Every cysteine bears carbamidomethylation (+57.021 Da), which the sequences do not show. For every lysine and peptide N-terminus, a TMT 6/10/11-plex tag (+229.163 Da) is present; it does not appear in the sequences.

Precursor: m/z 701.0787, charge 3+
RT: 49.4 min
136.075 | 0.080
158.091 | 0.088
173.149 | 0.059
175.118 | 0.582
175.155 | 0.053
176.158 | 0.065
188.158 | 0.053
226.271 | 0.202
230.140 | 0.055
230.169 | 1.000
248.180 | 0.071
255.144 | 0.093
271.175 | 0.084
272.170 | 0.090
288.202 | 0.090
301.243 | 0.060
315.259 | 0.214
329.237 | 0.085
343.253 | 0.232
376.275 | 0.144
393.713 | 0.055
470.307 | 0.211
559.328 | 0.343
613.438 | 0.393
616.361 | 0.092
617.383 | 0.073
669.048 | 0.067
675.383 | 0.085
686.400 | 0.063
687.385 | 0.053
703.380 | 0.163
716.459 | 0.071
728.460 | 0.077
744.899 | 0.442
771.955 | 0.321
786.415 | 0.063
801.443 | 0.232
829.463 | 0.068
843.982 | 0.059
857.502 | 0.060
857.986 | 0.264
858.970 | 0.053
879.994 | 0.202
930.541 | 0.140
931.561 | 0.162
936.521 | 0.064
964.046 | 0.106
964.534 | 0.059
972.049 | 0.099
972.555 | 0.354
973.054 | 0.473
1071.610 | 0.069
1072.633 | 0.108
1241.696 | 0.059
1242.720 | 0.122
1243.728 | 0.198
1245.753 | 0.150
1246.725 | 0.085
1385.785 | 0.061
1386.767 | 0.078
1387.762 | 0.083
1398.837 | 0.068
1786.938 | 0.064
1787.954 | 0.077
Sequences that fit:
  ITDGSPSKEDLLVLR, firm
Modified residues: only the fixed ones
Molecular formula: C87[13C]8H163N21[15N]2O29
Mass error: -2.5 ppm
Matched intensity: 55%
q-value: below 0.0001
Protein: Cohesin subunit SA-1 (STAG1, Q8WVM7)
Residues: 752-766
Order taken from the database: G4-S5, P6-K8
Peaks accounted for:
175.118,y1
288.202,y2
613.438,y5
728.460,y6
857.502,y7
1398.837,y10
771.955,y12++
829.463,y13++
879.994,y14++
343.253,b1
559.328,b3
703.380,b5
687.385,b9++
744.899,b10++
801.443,b11++
857.986,b12++
964.046,b14++
158.091,y1-NH3
271.175,y2-NH3
315.259,a1
675.383,a5
786.415,internal-PSKED
230.169,intact tag

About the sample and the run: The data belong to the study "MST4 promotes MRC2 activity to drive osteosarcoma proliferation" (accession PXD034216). The sample analysed here came from Homo sapiens. Sample conditions: strain: SaOS-2; material: osteosarcoma cells; tmt mix: MST4 overexpression and empty vector control, three replicates each. Proteolysis was carried out with trypsin. Instrument and fragmentation method: Orbitrap Fusion, HCD.